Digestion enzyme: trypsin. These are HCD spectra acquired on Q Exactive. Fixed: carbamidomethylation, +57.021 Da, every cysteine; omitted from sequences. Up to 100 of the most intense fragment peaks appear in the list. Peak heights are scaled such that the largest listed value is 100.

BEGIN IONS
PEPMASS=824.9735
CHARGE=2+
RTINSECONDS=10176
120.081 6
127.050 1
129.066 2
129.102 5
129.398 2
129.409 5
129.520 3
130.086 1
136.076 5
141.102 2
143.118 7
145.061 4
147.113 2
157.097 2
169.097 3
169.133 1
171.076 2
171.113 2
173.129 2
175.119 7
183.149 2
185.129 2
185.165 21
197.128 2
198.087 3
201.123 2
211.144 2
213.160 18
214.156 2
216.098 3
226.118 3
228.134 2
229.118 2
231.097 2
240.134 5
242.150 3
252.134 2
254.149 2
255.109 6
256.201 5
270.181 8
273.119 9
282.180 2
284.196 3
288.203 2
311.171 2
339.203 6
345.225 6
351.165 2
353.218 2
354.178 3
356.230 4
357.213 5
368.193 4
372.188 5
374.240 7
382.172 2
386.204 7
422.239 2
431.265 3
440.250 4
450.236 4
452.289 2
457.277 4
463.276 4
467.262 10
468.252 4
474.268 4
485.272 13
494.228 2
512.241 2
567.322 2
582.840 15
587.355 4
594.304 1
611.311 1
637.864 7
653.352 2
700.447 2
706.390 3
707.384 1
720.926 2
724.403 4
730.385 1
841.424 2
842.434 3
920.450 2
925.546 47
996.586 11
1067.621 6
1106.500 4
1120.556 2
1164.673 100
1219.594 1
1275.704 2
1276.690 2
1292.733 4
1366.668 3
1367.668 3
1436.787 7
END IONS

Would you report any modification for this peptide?
No.

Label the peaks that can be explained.
1164.673: y11, 925.546: y8, 185.165: a2, 213.160: b2, 582.840: y11^2, 485.272: b5, 996.586: y9, 467.262: b5-H2O, 273.119: GSQ internal, 270.181: b3, 637.864: y12-H2O^2, 175.119: y1, 143.118: GL-CO internal, 1436.787: y14, 1067.621: y10, 255.109: GSQ-H2O internal, 339.203: b4-H2O, 345.225: y3, 372.188: VGSQ internal, 240.134: PAA internal, 357.213: b4, 129.102: VG-CO internal, 368.193: QPAA internal, 457.277: a5, 1292.733: y12, 463.276: y8^2, 724.403: b8, 474.268: y4, 587.355: y5, 145.061: GS internal, 216.098: SQ internal, 169.097: PA internal, 706.390: b8-H2O, 242.150: QL internal, 226.118: QP internal, 198.087: SQ-H2O internal, 1275.704: y12-NH3, 141.102: PA-CO internal, 288.203: y2, 171.113: GL internal, 452.289: PQLL internal, 214.156: QL-CO internal, 157.097: VG internal, 127.050: GS-H2O internal

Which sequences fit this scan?
LVGSQPAAPQLLEGLR, 0.99

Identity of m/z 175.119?
The peak at m/z 175.119 comes from y1, that is, the last residue (R), charge 1+.

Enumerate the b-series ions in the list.
b2, b3, b4, b5 and b8.

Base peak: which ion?
m/z 1164.673 is assigned as y11, that is, the last 11 residues (PAAPQLLEGLR), charge 1+.

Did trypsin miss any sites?
None present.